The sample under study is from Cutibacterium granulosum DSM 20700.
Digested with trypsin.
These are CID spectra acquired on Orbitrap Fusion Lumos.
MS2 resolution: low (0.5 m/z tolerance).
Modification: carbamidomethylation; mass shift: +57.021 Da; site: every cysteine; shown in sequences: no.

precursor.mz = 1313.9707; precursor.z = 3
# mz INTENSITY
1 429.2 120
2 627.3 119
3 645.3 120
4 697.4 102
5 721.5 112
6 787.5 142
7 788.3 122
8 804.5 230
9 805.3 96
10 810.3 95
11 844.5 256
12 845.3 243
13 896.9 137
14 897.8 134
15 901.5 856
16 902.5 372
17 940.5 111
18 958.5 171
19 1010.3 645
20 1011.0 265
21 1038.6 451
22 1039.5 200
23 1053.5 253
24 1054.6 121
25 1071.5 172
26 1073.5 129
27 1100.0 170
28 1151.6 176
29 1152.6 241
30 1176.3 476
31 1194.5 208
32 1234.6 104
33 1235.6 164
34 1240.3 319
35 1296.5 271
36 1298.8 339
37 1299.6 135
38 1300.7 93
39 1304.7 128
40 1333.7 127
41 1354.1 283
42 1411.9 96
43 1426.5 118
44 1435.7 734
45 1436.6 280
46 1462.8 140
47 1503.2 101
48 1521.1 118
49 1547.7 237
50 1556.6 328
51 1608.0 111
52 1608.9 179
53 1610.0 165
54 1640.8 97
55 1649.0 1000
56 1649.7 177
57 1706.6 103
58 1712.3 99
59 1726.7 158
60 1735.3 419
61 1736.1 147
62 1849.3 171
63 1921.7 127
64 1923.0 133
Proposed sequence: MLDLGDGQQIYVEQCGNPEGKPVIFLHGGPGGGGGTER
Est. probability: 90%
Calculated mass: 3938.8680 Da
Explained intensity: 49%
Backbone bonds with an ion: 17 of 37
Matched peaks: 787.5 -> y(9); 844.5 -> y(10); 901.5 -> y(11); 1038.6 -> y(12); 1151.6 -> y(13); 1298.8 -> y(14); 1411.9 -> y(15); 1608.0 -> y(17); 804.5 -> y(17)^2+; 1736.1 -> y(18); 1010.3 -> y(21)^2+; 1354.1 -> y(27)^2+; 1435.7 -> y(28)^2+; 1194.5 -> y(35)^3+; 645.3 -> b(6); 958.5 -> b(9); 1071.5 -> b(10); 1234.6 -> b(11); 1333.7 -> b(12); 1462.8 -> b(13); 1921.7 -> b(17); 1426.5 -> y(28)-H2O^2+; 627.3 -> b(6)-H2O; 940.5 -> b(9)-H2O; 1053.5 -> b(10)-H2O; 896.9 -> y(19)^2+ or y(27)-H2O^3+; 902.5 -> y(11) isotope; 1039.5 -> y(12) isotope